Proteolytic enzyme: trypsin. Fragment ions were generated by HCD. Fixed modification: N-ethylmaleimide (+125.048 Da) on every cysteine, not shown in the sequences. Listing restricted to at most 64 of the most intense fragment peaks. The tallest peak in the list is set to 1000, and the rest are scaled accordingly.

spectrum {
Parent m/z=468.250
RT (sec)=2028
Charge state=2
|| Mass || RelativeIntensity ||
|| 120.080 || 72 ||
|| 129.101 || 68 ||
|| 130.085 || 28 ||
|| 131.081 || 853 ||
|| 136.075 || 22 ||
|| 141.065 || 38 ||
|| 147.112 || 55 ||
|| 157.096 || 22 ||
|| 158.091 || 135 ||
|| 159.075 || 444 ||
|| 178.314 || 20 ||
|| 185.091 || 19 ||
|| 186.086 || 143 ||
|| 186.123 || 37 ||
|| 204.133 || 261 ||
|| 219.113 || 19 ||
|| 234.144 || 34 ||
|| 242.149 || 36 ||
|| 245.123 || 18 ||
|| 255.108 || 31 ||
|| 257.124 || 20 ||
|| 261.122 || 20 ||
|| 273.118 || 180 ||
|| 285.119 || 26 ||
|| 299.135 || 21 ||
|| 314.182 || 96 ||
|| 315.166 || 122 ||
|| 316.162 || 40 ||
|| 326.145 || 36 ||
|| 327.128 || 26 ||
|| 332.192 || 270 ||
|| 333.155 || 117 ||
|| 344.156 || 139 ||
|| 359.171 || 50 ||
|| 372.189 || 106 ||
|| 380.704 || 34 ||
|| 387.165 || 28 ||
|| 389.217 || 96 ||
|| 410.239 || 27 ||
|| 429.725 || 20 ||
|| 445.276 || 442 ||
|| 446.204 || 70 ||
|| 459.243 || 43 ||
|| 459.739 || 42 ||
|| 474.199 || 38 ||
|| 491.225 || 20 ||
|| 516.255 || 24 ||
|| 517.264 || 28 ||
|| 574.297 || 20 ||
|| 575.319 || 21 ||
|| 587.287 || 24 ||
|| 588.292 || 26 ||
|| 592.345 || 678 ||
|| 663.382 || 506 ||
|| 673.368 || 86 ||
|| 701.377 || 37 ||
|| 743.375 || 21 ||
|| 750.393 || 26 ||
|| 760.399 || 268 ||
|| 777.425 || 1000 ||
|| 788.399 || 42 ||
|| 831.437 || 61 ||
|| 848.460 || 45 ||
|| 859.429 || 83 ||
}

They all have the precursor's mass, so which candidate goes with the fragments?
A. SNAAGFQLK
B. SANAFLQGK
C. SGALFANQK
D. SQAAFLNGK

The answer is B, SANAFLQGK.

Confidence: 99%
Labelled peaks: 777.425 -> y7+, 131.081 -> a2+, 592.345 -> y5+, 663.382 -> y6+, 159.075 -> b2+, 445.276 -> y4+, 332.192 -> y3+, 760.399 -> y7-NH3+, 204.133 -> y2+, 273.118 -> b3+, 186.086 -> internal AN, 344.156 -> b4+, 158.091 -> internal AN-CO, 315.166 -> y3-NH3+, 333.155 -> internal NAF, 314.182 -> y3-H2O+, 389.217 -> y7++, 120.080 -> imm(F), 129.101 -> y1-H2O+, 831.437 -> y8-NH3+, 147.112 -> y1+, 848.460 -> y8+, 459.243 -> prec-H2O++, 459.739 -> prec-NH3++, 316.162 -> a4+, 474.199 -> b5-NH3+, 141.065 -> b2-H2O+, 186.123 -> y2-H2O+, 242.149 -> internal LQ, 326.145 -> b4-H2O+, 380.704 -> y7-NH3++, 255.108 -> b3-H2O+, 130.085 -> y1-NH3+, 327.128 -> b4-NH3+, 587.287 -> b6-NH3+, 575.319 -> y5-NH3+, 257.124 -> internal ANA, 491.225 -> b5+, 219.113 -> internal AF, 245.123 -> a3+